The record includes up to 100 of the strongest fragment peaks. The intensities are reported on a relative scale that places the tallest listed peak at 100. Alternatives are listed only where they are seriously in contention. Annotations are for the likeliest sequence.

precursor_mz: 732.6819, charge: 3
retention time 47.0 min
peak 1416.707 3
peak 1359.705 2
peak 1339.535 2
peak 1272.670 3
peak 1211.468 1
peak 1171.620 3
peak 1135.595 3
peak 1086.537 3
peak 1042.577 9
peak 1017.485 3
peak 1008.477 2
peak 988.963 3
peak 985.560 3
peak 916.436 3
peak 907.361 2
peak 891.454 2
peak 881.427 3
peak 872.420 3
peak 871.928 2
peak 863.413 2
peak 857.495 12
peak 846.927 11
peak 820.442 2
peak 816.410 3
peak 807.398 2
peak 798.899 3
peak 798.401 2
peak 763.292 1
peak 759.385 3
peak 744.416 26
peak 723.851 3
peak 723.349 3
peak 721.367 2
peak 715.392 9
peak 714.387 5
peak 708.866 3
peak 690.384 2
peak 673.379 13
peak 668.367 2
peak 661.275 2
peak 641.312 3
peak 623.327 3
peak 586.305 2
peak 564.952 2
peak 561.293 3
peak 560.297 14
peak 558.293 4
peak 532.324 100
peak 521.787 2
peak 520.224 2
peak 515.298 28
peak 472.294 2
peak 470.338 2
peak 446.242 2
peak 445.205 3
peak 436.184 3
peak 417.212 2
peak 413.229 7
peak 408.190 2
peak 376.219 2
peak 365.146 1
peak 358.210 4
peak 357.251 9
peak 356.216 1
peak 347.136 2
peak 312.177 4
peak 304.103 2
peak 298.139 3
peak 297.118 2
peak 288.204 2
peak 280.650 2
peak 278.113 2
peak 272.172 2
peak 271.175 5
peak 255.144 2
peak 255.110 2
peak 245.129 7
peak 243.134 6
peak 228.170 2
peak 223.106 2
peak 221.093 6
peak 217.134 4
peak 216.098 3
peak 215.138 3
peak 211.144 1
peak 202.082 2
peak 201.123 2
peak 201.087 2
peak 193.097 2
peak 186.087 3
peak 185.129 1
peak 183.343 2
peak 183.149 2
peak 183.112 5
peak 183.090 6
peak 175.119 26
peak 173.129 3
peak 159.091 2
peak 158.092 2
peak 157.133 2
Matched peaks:
175.119,y1
312.177,y2
413.229,y3
560.297,y4
280.650,y4(2+)
673.379,y5
744.416,y6
857.495,y7
985.560,y8
1042.577,y9
521.787,y9(2+)
1171.620,y10
586.305,y10(2+)
1272.670,y11
1359.705,y12
1416.707,y13
708.866,y13(2+)
759.385,y14(2+)
816.410,y15(2+)
916.436,y17(2+)
221.093,b2
278.113,b3
365.146,b4
436.184,b5
1211.468,b13
1339.535,b14
158.092,y1-NH3
807.398,y15-H2O(2+)
871.928,y16-H2O(2+)
872.420,y16-NH3(2+)
1008.477,y20-NH3(2+)
347.136,b4-H2O
763.292,b8-NH3
193.097,a2
408.190,a5
202.082,internal GGS
216.098,internal GSA
Possible peptides:
- YGGSAENTGSTEGQIALFTHR [99%]
Modifications: none
Formula: C93H142N28O34
Precursor error: -0.2 ppm
Share of listed intensity explained: 37%
Cleavages seen: 19 of 20
Observed mass: 2195.024 Da

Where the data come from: In terms of species, the sample is from Maribacter sp. MAR_2009_72. Experimental condition: strain: MAR_2009_72 (DSM 29384); material: cells; medium: HaHa_100V with 0.3 g/L casamino acids; treatment: galactose; dose: 2 g/L; time: harvest at OD600 0.25. Enzyme: trypsin. The spectra come from Q Exactive HF, and fragmentation was by HCD.